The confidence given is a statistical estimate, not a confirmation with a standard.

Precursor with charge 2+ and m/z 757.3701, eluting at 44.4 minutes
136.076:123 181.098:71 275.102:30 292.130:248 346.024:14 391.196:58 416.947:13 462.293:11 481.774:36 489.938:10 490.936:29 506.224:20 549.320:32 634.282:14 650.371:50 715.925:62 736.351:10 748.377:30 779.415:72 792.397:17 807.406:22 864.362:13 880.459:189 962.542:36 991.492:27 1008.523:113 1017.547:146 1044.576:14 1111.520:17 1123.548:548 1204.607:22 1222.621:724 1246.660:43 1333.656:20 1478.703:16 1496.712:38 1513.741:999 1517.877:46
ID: YQVDQTETSTTLK (99%)
Formula: C64H104N16O26; Theoretical neutral mass: 1512.7308 Da; Intensity explained: 84%; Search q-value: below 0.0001; Order not shown by the fragments: Y1-Q2, T10-K13
Ion assignments:
* 136.076 = imm(Y)
* 275.102 = b2-NH3
* 292.130 = b2
* 391.196 = b3
* 462.293 = y4
* 506.224 = b4
* 549.320 = y5
* 634.282 = b5
* 650.371 = y6
* 748.377 = prec-H2O^2
* 779.415 = y7
* 864.362 = b7
* 880.459 = y8
* 991.492 = y9-NH3
* 1008.523 = y9
* 1123.548 = y10
* 1204.607 = y11-H2O
* 1222.621 = y11
* 1333.656 = y12-NH3
* 1513.741 = prec

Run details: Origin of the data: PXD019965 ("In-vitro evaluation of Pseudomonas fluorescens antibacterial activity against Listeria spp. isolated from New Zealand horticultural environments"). Taxonomy: Pseudomonas fluorescens. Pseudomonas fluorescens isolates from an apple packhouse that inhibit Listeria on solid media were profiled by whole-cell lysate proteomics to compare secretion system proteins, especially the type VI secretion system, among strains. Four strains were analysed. Sample conditions: material: cells; medium: BHI broth; time: 24 h growth; extract: whole-cell lysate, tryptic digest. Peptides were produced with trypsin as the protease. What were the spectra measured on? TripleTOF 6600.